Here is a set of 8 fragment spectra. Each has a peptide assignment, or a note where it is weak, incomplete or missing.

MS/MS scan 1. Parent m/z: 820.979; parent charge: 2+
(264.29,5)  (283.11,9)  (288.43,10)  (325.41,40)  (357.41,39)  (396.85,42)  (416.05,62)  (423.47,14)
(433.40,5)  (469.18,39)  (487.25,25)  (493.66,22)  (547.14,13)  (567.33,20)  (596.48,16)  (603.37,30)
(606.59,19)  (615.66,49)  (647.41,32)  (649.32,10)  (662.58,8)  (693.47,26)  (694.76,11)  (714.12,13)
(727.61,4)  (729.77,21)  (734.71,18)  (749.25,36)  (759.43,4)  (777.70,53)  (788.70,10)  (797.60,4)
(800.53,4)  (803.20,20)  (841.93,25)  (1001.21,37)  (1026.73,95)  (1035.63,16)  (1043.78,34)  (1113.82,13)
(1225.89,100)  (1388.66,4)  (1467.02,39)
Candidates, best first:
1. [+26.0157]-AAQLTAFALLQAQLR: 0.90
Labelled peaks:
1225.89 b12+
1026.73 b10+
615.66 y5+
1467.02 b14+
841.93 y7+
487.25 y4+
493.66 b5-H2O+
729.77 b7+
1113.82 y10-NH3+
288.43 y2+
800.53 b8+

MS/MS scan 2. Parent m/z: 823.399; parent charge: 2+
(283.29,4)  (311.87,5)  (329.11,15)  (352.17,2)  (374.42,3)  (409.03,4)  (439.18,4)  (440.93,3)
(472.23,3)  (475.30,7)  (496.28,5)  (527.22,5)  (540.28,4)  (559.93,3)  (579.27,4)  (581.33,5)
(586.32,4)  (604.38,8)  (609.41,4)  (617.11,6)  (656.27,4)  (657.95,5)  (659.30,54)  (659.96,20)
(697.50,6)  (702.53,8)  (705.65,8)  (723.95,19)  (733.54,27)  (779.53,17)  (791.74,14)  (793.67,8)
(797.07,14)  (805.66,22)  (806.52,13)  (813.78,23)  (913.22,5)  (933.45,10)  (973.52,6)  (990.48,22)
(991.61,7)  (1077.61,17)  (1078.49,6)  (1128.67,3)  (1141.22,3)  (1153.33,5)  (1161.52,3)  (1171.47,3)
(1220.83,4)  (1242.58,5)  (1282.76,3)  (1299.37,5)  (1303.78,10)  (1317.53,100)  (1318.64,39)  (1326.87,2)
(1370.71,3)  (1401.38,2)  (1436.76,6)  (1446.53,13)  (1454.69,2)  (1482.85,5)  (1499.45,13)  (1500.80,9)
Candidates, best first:
1. AQEPE[+14.0157]SGLSEETQVK: 0.90
Labelled peaks:
1317.53 y12+
659.30 y12++
1318.64 y12+ iso1
733.54 y6+
990.48 y9+
723.95 y13++
1077.61 y10+
329.11 b3+
1446.53 y13+
1499.45 b14+
933.45 y8+
604.38 y5+
475.30 y4+
991.61 y9+ iso1
973.52 y9-NH3+
1078.49 y10+ iso1
1153.33 b11-H2O+
913.22 b9+
656.27 b6+
586.32 y5-H2O+
409.03 b4-NH3+
1171.47 b11+

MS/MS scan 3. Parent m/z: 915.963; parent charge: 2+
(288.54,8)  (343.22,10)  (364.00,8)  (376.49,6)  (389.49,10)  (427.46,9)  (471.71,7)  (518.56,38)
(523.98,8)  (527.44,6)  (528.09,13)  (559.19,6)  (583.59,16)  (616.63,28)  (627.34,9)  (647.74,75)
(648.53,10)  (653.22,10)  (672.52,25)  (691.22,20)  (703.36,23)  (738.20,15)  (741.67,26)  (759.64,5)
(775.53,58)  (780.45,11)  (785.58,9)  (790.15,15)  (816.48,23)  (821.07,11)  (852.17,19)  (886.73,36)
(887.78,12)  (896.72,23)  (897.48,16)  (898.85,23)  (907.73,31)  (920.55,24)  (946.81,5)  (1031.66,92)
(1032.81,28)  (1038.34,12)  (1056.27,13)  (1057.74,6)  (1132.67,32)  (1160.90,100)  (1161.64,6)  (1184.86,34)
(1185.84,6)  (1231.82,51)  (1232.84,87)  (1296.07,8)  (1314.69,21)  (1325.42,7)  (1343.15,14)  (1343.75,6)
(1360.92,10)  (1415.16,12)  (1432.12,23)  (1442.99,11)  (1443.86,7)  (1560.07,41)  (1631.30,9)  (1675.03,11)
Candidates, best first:
1. SLAQAEAEKQKEEAE[+14.0157]R: 0.65
2. SLAQAEAEKQKEE[+14.0157]AER: 0.15
3. SLAQAEAEKQKE[+14.0157]EAER: 0.05
Labelled peaks under the best match:
1160.90 y9+
1031.66 y8+
647.74 y5+
775.53 y6+
1231.82 y10+
1560.07 y13+
518.56 y4+
886.73 y7-NH3+
1184.86 b11+
1032.81 y8+ iso1
616.63 y10++
1432.12 y12+
583.59 b6-NH3+
887.78 y7-NH3+ iso1
1442.99 b13+
1360.92 y11+
389.49 y3+
1631.30 y14+
1296.07 b12-H2O+
1443.86 b13+ iso1
471.71 b5+
1343.75 y11-NH3+
1185.84 b11+ iso1

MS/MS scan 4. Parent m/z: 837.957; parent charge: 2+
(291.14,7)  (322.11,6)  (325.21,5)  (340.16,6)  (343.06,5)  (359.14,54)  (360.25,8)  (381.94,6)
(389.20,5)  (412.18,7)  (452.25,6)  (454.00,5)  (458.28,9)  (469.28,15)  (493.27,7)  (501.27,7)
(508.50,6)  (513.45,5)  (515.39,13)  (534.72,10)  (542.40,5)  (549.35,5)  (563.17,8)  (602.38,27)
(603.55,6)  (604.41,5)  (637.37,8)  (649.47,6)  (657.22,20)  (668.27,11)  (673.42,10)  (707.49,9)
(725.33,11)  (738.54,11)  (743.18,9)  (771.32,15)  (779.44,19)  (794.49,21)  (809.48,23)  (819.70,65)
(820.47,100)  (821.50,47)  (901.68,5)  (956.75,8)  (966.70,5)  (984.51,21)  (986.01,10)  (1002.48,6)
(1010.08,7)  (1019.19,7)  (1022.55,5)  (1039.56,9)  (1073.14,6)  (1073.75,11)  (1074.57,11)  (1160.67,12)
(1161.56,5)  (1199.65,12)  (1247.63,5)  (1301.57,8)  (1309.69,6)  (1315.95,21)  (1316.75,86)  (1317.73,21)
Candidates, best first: not identified

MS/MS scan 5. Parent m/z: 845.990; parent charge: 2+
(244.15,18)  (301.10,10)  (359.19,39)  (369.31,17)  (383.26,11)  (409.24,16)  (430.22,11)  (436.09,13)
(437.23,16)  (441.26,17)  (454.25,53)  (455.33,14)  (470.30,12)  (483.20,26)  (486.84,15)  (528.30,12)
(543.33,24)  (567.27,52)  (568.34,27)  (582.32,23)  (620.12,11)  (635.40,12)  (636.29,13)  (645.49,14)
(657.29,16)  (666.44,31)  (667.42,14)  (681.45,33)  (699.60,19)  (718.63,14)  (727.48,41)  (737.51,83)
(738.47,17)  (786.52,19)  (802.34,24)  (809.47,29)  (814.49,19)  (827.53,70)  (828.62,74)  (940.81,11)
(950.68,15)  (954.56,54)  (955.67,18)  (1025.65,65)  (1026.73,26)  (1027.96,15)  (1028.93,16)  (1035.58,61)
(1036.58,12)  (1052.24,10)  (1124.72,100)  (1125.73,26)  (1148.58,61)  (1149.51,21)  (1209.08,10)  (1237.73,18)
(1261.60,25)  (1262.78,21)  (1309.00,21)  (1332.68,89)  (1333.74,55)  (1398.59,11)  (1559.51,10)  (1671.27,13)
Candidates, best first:
1. [+26.0157]-INEAIVAVQAIIADPK: 0.90
Labelled peaks:
1124.72 y11+
1332.68 b13+
737.51 b7+
1025.65 y10+
1148.58 b11+
1035.58 b10+
1333.74 b13+ iso1
954.56 y9+
454.25 b4+
567.27 b5+
727.48 y7+
359.19 y3+
666.44 b6+
1125.73 y11+ iso1
1026.73 y10+ iso1
543.33 y5+
1149.51 b11+ iso1
955.67 y9+ iso1
244.15 y2+
1237.73 y12+
738.47 b7+ iso1
437.23 b4-NH3+
667.42 b6+ iso1
455.33 b4+ iso1
1036.58 b10+ iso1
430.22 y4+
383.26 b3+

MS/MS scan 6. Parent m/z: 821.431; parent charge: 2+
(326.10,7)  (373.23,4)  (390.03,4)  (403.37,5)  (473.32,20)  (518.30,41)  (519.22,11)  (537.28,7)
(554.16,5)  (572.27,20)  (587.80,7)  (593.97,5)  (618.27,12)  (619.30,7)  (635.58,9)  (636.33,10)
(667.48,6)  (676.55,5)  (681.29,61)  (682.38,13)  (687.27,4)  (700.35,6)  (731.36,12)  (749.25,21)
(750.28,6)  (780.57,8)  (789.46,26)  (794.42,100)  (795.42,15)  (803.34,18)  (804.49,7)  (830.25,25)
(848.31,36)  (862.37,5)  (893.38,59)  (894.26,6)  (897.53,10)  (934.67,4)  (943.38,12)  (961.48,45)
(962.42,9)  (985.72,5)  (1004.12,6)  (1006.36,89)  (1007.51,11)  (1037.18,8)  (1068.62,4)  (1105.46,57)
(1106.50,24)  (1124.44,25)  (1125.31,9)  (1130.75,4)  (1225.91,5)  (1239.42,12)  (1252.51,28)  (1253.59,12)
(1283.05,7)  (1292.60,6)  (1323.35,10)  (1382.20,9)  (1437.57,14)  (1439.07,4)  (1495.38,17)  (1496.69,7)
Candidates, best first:
1. GM[+15.9949]GGAFVLVLYDE[+14.0157]IK: 0.60
2. GM[+15.9949]GGAFVLVLYDE[+14.0157]LK: 0.20
3. GM[+15.9949]GGAFVLVLYD[+14.0157]EIK: 0.10
Labelled peaks under the best match:
794.42 y6+
1006.36 y8+
681.29 y5+
893.38 y7+
1105.46 y9+
961.48 b10+
518.30 y4+
848.31 b9+
1252.51 y10+
1124.44 b11+
830.25 b9-H2O+
749.25 b8+
1495.38 b14+
795.42 y6+ iso1
1437.57 y13+
682.38 y5+ iso1
1239.42 b12+
1253.59 y10+ iso1
943.38 b10-H2O+
731.36 b8-H2O+
1007.51 y8+ iso1
636.33 b7+
1125.31 b11+ iso1
962.42 b10+ iso1
537.28 b6+
894.26 y7+ iso1
750.28 b8+ iso1
403.37 y3+
390.03 b5+

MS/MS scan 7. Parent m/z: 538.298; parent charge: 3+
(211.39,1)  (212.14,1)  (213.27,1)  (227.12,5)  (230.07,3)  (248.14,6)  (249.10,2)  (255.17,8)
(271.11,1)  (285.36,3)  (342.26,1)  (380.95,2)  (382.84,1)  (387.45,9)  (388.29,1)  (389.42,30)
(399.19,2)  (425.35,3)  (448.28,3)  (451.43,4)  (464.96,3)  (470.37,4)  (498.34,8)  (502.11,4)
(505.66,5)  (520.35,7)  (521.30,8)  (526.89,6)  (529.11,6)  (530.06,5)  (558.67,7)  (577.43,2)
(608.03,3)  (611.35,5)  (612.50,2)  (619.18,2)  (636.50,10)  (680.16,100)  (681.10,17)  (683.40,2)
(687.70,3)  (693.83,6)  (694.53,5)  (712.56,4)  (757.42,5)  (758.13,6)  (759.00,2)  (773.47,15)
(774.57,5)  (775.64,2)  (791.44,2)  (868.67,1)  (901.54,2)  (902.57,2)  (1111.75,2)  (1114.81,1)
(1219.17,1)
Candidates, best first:
1. [+26.0157]-VESGVLTKPVEAETK: 0.80
Labelled peaks:
680.16 y13++
773.47 y7+
636.50 y12++
387.45 y7++
255.17 b2+
498.34 b5+
248.14 y2+
774.57 y7+ iso1
227.12 a2+
611.35 b6+
712.56 b7+
451.43 y8++
448.28 y4+
608.03 y11++
399.19 b4+
683.40 b13++
901.54 y8+
612.50 b6+ iso1
342.26 b3+

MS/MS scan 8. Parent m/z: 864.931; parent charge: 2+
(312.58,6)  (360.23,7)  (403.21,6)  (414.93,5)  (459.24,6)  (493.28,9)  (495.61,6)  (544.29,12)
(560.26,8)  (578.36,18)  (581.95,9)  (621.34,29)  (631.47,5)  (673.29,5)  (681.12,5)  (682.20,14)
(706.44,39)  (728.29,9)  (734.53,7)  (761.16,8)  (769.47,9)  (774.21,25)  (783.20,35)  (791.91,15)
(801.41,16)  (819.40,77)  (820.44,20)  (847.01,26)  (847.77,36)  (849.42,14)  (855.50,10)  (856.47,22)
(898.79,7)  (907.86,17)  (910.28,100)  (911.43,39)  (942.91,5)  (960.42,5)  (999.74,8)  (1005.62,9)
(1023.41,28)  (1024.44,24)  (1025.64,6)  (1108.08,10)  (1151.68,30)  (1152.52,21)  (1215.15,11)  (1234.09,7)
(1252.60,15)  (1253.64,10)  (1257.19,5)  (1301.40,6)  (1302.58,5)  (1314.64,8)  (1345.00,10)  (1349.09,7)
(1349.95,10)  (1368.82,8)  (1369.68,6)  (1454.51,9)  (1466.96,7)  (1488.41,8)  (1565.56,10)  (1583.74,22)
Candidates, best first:
1. HEILQW[+3.9949]VLQTDSQQ: 0.85
Labelled peaks:
910.28 b7+
819.40 y7+
911.43 b7+ iso1
706.44 y6+
1151.68 b9+
621.34 b5+
1023.41 b8+
1152.52 b9+ iso1
820.44 y7+ iso1
578.36 y5+
801.41 y7-H2O+
791.91 b13++
1252.60 b10+
1253.64 b10+ iso1
1454.51 b12+
1005.62 b8-H2O+
493.28 b4+
560.26 y5-H2O+
459.24 y4-H2O+

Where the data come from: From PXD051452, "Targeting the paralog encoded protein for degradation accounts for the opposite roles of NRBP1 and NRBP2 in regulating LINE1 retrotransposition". Source species: Homo sapiens. Proteolysis: trypsin. Fragment masses are of low resolution, good to about 0.5 m/z.